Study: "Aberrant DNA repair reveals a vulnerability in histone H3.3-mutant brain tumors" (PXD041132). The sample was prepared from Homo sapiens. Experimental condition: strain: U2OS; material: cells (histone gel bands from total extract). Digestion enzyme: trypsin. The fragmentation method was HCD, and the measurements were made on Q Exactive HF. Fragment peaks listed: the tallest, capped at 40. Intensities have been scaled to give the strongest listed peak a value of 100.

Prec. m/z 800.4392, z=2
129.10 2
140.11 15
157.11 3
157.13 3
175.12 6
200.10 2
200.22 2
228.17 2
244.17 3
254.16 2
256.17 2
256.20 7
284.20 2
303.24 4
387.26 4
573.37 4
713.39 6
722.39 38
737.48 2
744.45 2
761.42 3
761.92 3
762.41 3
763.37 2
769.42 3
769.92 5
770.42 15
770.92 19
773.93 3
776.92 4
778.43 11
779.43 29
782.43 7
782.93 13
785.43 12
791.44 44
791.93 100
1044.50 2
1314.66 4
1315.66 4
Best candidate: RPSSWRQEK(prop)ITR
Estimated confidence: 40%
Observed mass: 1598.864 Da
Ion assignments:
157.11	y1-18
175.12	y1
254.16	b2
573.37	y4
713.39	b11^2
722.39	y11^2
791.44	prec-18^2
791.93	prec-17^2